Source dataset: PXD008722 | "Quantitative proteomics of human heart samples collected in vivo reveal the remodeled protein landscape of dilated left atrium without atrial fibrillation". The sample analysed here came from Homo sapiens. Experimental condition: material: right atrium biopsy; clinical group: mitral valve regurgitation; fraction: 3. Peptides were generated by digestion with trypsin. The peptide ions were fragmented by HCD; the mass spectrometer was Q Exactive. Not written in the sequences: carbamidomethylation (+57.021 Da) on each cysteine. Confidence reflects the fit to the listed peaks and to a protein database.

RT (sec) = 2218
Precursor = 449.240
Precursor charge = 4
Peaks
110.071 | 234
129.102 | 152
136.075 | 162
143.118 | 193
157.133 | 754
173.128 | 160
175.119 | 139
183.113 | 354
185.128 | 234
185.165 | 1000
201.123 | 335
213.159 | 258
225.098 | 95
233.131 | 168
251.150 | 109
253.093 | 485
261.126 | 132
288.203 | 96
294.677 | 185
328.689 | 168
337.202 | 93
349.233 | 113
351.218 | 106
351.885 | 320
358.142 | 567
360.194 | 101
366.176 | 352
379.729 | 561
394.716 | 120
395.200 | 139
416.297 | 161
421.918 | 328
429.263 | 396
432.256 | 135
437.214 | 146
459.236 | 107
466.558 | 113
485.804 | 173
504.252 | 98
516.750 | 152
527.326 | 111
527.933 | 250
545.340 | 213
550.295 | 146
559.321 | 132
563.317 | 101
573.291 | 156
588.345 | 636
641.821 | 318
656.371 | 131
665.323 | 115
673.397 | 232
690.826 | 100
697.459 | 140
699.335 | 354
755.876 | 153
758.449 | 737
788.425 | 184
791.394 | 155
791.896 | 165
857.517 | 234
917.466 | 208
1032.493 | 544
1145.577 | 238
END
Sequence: VLAIDHLN[Deamidated]EDQLREK
Confidence: 0.99
Mods: deamidation on N8
Molecular formula: C77H128N22O27
Matched intensity: 43%
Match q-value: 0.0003
Organism: Homo sapiens
Order not fixed by the main ion series: V1-L2, R13-K15
Peak assignments: 432.256: y3; 545.340: y4; 673.397: y5; 337.202: y5^2; 788.425: y6; 394.716: y6^2; 917.466: y7; 459.236: y7^2; 1032.493: y8; 516.750: y8^2; 1145.577: y9; 573.291: y9^2; 641.821: y10^2; 699.335: y11^2; 466.558: y11^3; 755.876: y12^2; 504.252: y12^3; 791.394: y13^2; 527.933: y13^3; 213.159: b2; 129.102: y1-H2O; 527.326: y4-H2O; 656.371: y5-NH3; 328.689: y5-NH3^2; 690.826: y11-NH3^2; 185.165: a2; 366.176: int. IDH; 437.214: int. AIDH; 110.071: Imm-H; 791.896: y13^2 M+1